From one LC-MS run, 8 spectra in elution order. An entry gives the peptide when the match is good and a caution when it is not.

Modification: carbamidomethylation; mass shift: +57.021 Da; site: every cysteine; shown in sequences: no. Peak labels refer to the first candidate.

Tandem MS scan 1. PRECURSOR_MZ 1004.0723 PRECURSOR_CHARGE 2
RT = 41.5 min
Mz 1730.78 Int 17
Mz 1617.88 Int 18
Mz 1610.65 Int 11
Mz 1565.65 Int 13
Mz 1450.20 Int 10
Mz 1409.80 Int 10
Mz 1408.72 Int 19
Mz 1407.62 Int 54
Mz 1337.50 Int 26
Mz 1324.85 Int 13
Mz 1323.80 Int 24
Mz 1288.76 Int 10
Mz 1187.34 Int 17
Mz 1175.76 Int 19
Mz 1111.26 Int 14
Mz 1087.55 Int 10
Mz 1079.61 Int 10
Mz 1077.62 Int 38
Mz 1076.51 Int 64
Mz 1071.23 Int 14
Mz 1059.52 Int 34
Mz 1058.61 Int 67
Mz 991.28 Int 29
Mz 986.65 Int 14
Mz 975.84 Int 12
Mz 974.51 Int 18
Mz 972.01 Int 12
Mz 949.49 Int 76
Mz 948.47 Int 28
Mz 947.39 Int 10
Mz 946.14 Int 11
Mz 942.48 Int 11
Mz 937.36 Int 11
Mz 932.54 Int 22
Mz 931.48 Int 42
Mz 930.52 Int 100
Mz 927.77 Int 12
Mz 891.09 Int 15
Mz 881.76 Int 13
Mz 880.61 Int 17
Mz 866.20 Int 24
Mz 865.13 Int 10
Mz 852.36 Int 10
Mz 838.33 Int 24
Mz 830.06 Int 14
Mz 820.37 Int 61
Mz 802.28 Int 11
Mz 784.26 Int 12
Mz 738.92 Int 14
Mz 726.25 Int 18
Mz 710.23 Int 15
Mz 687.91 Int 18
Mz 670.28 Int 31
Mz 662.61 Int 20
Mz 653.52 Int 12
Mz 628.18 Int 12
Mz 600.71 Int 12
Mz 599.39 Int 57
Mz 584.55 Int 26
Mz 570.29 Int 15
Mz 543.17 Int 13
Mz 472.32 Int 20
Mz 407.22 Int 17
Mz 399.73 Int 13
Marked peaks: {"599.39": "y5", "670.28": "y6", "930.52": "y8", "1058.61": "y10", "1323.80": "y12", "662.61": "y12^2+", "570.29": "b5", "820.37": "b7", "948.47": "b8", "1076.51": "b10", "1407.62": "b13", "1617.88": "b15", "866.20": "b16^2+", "931.48": "y8 M+1", "1059.52": "y10 M+1", "1077.62": "b10 M+1", "1324.85": "y12 M+1", "1408.72": "b13 M+1"}
Peptide call: VVNQELHKGAPYAPLLEK picked at isotope +1, probability 99%
Calculated mass: 2005.0997 Da
Precursor neutral mass: 2006.130 Da (M+1 peak)

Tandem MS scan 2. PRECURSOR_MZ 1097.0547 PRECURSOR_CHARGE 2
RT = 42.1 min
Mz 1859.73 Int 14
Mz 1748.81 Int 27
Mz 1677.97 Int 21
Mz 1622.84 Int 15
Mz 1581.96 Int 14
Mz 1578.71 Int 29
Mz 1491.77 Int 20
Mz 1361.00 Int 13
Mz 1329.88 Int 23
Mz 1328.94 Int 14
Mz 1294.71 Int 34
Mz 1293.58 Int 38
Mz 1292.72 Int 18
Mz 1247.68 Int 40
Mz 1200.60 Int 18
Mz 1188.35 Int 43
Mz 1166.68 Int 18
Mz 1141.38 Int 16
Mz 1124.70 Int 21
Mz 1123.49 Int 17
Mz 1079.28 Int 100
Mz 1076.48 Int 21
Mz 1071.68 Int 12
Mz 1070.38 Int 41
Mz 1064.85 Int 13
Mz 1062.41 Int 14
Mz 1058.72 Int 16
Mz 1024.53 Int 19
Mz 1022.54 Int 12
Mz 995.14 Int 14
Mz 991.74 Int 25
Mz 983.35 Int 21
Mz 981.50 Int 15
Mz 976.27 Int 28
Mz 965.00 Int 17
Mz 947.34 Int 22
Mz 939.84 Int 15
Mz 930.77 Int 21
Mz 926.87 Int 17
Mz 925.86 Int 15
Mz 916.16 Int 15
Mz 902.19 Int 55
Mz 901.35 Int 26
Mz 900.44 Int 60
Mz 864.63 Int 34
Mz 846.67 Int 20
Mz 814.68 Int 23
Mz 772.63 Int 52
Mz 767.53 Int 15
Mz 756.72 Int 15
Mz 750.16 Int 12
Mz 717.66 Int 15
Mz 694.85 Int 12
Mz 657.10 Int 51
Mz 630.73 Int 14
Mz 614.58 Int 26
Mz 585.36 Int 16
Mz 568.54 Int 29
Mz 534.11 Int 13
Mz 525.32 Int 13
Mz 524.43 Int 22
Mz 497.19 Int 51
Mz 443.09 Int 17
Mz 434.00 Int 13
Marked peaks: {"772.63": "y8", "900.44": "y9", "1070.38": "y11", "1328.94": "y13", "1491.77": "y14", "1578.71": "y15", "1677.97": "y16", "1748.81": "y17", "614.58": "b6", "864.63": "b8", "1292.72": "b12", "981.50": "y10-H2O", "497.19": "b5-H2O", "846.67": "b8-H2O", "901.35": "y9 M+1"}
Peptide call: VTDKAVSYEEAVKPAEAAQAD picked at isotope +1, probability 85%
Calculated mass: 2191.0645 Da
Precursor neutral mass: 2192.095 Da (M+1 peak)

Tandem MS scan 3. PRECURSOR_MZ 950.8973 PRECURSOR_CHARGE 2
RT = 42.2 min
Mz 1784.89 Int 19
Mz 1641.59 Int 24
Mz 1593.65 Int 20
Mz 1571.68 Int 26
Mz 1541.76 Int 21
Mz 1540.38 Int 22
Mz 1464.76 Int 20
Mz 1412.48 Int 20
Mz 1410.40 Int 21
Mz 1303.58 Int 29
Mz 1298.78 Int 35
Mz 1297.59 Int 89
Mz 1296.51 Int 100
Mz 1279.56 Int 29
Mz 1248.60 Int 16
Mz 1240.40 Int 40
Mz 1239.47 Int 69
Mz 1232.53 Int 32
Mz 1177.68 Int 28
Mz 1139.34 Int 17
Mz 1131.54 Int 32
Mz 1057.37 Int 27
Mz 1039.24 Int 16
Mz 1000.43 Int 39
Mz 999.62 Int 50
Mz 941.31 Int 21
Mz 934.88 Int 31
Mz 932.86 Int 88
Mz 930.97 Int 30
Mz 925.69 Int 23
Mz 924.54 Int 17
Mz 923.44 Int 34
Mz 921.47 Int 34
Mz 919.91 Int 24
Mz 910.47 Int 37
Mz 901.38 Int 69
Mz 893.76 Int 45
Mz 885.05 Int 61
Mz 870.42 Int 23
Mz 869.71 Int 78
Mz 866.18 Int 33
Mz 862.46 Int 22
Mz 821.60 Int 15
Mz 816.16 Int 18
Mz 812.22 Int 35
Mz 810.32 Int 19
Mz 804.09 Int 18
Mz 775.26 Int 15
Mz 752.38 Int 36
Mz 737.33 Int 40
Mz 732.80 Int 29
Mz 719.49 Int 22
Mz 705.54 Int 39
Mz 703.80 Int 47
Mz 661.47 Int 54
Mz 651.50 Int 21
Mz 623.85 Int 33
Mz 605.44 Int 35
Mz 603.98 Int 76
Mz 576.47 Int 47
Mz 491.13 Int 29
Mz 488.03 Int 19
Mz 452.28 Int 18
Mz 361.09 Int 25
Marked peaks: {"361.09": "y3", "605.44": "y5", "752.38": "y6", "1039.24": "y9", "1410.40": "y13", "1641.59": "y15", "821.60": "y15^2+", "901.38": "y16^2+", "491.13": "b4", "661.47": "b6", "775.26": "b7", "862.46": "b8", "1296.51": "b12", "1540.38": "b14", "1464.76": "y14-NH3", "1131.54": "b11-H2O", "1279.56": "b12-NH3 or y12-H2O"}
Peptide call: VCCAIGNSDGN[Deamidated]FDEGER, probability 45%; or VCCAIGNSDGNFDEGER picked at isotope +1, probability 40%
A deamidated peptide is hard to tell from a heavier isotope of the unmodified one.
Precursor neutral mass: 1899.780 Da

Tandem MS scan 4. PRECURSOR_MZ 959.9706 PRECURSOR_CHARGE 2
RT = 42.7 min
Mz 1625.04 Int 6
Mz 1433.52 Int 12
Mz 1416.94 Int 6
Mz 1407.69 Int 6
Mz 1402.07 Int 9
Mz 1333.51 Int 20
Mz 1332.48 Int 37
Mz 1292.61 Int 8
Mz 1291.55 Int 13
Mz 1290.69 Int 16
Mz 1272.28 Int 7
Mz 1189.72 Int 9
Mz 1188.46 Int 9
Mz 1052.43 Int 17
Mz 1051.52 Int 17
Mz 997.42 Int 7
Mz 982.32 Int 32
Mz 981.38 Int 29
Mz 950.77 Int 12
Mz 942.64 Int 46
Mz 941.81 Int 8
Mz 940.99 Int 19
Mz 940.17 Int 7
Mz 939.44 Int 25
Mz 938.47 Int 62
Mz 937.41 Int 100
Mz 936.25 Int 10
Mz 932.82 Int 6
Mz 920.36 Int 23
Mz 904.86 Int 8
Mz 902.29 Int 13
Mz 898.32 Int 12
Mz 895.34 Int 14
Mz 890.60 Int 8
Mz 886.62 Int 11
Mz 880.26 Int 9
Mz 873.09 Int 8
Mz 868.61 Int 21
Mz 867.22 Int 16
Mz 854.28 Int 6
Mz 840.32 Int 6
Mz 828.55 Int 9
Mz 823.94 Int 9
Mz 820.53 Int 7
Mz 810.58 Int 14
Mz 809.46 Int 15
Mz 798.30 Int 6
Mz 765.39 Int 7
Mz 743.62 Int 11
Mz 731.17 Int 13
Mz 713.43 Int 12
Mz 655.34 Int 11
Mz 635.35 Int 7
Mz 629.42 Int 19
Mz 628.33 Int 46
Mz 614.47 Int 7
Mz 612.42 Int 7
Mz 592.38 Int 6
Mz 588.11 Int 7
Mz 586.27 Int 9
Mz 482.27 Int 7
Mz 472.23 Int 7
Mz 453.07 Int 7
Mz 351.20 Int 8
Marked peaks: {"351.20": "y3", "628.33": "y5", "840.32": "y7", "937.41": "y8", "1051.52": "y9", "1188.46": "y10", "1332.48": "y12", "1433.52": "y13", "586.27": "b6", "867.22": "b9", "981.38": "b10", "1290.69": "b13", "886.62": "b17^2+", "920.36": "y8-NH3", "713.43": "b8-NH3", "950.77": "prec-H2O^2+", "629.42": "y5 M+1", "938.47": "y8 M+1", "1291.55": "b13 M+1", "1333.51": "y12 M+1"}
Peptide call: SGVQLTGSHNPPDYNGFK picked at isotope +1, probability 99%
Calculated mass: 1916.9017 Da
Precursor neutral mass: 1917.927 Da (M+1 peak)

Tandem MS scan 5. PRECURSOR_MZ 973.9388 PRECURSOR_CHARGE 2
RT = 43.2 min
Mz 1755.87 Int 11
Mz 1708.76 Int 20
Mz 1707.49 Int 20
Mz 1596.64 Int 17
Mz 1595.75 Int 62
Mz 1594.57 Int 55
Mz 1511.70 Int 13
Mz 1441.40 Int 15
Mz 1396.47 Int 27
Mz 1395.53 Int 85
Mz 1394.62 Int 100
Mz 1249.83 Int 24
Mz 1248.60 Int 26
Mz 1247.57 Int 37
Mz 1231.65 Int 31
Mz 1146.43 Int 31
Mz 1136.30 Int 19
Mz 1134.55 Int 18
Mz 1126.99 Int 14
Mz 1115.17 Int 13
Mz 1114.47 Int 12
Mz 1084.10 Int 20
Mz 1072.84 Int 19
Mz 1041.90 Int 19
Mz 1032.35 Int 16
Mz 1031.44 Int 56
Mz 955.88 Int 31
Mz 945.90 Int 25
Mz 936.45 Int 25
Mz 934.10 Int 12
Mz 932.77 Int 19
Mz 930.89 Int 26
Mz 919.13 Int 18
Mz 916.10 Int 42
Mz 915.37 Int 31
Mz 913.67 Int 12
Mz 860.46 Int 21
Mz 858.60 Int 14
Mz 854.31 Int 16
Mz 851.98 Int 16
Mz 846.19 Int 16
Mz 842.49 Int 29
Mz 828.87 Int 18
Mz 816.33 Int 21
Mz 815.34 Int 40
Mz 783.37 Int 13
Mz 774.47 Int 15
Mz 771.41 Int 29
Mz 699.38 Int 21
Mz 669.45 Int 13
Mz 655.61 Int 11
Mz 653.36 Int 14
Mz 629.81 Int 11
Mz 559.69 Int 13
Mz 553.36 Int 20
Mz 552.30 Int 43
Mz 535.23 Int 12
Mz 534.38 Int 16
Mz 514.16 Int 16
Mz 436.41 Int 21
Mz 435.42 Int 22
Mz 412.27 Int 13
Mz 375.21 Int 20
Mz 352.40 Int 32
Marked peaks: {"815.34": "y6", "1031.44": "y8", "1146.43": "y9", "1247.57": "y10", "1394.62": "y11", "1594.57": "y13", "854.31": "y14^2+", "352.40": "b3", "552.30": "b5", "699.38": "b6", "915.37": "b8", "1511.70": "b13", "534.38": "b5-H2O", "435.42": "y3 or b4-H2O", "553.36": "b5 M+1", "816.33": "y6 M+1", "1032.35": "y8 M+1", "1248.60": "y10 M+1", "1395.53": "y11 M+1", "1595.75": "y13 M+1"}
Peptide call: THITVFTDTDCGYCQK picked at isotope +1, probability 99%
Calculated mass: 1944.8346 Da
Precursor neutral mass: 1945.863 Da (M+1 peak)

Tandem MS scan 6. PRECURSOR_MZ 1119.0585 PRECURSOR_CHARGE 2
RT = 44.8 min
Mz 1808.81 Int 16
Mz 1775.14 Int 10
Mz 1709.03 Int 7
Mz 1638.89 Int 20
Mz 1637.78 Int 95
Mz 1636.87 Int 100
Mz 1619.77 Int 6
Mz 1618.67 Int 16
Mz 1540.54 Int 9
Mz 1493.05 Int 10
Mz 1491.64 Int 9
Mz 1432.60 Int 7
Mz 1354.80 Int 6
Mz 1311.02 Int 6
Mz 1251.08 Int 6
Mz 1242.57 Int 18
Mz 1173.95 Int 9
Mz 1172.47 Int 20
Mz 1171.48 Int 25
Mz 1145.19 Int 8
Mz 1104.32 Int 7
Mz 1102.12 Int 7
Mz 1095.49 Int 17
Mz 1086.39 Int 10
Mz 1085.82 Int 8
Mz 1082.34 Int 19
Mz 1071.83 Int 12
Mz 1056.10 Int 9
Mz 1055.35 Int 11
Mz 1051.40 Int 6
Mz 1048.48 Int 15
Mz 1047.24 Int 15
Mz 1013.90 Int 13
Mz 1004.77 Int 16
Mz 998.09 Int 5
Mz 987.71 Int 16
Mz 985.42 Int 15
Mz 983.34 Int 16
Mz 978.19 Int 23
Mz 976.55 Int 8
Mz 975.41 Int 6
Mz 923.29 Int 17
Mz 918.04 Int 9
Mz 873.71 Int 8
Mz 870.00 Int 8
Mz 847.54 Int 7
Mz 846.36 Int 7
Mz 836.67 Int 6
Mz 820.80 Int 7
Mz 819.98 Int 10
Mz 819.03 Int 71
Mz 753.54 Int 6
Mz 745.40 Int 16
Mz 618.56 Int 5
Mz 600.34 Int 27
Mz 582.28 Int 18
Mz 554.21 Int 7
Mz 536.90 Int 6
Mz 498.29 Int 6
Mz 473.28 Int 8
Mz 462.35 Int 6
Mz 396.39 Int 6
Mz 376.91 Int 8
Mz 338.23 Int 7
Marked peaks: {"462.35": "y4", "745.40": "y7", "846.36": "y8", "975.41": "y9", "1171.48": "y11", "1242.57": "y12", "1636.87": "y16", "819.03": "y16^2+", "1808.81": "y18", "998.09": "y20^2+", "600.34": "b7", "1491.64": "b16", "1354.80": "y13-NH3", "1618.67": "y16-H2O", "582.28": "b7-H2O", "976.55": "b11-H2O", "1172.47": "y11 M+1", "1637.78": "y16 M+1"}
Peptide call: VAAGETAPPAEAPVETPADDTAR picked at isotope +1, probability 90%
Calculated mass: 2235.0655 Da
Precursor neutral mass: 2236.102 Da (M+1 peak)

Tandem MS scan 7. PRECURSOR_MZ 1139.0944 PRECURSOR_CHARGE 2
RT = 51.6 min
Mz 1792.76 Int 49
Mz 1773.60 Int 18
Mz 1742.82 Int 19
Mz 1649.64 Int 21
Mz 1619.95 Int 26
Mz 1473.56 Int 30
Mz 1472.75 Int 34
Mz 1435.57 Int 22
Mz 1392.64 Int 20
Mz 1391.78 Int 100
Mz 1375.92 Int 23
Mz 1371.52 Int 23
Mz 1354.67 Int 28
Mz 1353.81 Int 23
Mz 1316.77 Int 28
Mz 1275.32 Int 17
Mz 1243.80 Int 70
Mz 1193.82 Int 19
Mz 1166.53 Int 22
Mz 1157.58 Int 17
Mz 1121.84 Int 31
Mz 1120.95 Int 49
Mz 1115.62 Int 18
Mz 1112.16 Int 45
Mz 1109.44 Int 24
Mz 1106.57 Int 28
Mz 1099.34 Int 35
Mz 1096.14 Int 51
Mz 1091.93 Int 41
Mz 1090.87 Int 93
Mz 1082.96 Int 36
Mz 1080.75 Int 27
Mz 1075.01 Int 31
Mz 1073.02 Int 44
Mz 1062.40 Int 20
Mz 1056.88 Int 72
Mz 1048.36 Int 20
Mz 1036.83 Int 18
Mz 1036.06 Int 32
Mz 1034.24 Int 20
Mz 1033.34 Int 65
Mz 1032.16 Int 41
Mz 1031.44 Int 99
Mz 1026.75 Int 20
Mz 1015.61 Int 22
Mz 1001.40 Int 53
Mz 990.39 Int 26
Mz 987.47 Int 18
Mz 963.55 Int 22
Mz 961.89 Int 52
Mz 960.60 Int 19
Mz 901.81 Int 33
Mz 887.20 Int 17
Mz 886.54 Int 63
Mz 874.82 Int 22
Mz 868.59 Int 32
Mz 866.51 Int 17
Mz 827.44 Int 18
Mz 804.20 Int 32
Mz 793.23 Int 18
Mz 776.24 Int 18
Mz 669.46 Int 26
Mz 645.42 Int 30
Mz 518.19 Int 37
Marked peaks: {"645.42": "y6", "886.54": "y9", "1001.40": "y10", "1243.80": "y12", "1472.75": "y14", "1619.95": "y15", "960.60": "y18^2+", "804.20": "b7", "1033.34": "b9", "1275.32": "b11", "1742.82": "b16-NH3", "776.24": "a7", "1034.24": "b9 M+1", "1473.56": "y14 M+1"}
Peptide call: INEKGDFNDEIDAGIKAGIEK picked at isotope +1, probability 80%
Precursor neutral mass: 2276.174 Da (M+1 peak)

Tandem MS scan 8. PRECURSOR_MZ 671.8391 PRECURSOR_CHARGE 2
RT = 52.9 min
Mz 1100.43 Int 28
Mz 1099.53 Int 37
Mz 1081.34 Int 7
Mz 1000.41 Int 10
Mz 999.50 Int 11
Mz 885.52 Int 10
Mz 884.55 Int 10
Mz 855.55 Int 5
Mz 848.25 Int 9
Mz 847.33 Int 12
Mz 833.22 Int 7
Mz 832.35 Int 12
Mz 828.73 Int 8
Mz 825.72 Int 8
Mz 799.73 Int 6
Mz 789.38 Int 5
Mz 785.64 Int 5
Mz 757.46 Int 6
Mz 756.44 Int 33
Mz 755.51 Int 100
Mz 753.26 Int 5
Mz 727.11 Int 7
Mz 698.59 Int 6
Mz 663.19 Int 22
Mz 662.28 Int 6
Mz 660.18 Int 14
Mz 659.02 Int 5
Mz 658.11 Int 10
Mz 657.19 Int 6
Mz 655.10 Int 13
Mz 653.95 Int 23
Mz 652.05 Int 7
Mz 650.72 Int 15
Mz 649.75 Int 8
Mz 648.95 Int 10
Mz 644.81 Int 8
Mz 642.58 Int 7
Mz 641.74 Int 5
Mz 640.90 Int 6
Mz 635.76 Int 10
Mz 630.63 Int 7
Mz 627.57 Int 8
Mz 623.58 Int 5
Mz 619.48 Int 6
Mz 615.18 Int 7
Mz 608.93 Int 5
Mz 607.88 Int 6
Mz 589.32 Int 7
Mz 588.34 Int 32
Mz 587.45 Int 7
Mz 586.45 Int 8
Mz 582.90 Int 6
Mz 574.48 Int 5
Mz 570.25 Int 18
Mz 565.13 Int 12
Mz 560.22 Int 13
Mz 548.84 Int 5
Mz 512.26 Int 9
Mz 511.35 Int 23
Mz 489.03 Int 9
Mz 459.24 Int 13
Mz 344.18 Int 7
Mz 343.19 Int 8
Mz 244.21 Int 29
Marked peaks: {"244.21": "y2", "343.19": "y3", "511.35": "y5", "755.51": "y7", "884.55": "y8", "999.50": "y9", "344.18": "b3", "459.24": "b4", "588.34": "b5", "832.35": "b7", "1099.53": "b10", "570.25": "b5-H2O", "560.22": "a5", "663.19": "prec-H2O^2+", "512.26": "y5 M+1", "589.32": "b5 M+1", "756.44": "y7 M+1", "833.22": "b7 M+1", "1100.43": "b10 M+1"}
Peptide call: VDEDQ[Deamidated]PFPAVPK, probability 99%
Calculated mass: 1341.6452 Da
Mass error: +13.7 ppm
Precursor neutral mass: 1341.664 Da

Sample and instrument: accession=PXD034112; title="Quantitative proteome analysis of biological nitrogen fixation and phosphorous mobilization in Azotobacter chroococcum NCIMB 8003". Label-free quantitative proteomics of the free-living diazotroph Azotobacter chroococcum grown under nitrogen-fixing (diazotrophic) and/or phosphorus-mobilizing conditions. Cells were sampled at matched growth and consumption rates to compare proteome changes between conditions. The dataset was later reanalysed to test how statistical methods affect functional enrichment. Cells washed in phosphate buffer, sonicated, proteins precipitated with 2D Clean-Up kit, resuspended in urea buffer; label-free LC-MS/MS on Orbitrap Fusion. Sample conditions: organism: Azotobacter chroococcum; strain: NCIMB 8003; material: cells. For digestion, trypsin was used. Recorded with CID fragmentation (instrument: Orbitrap Fusion). Fragment m/z values are accurate only to about 0.5.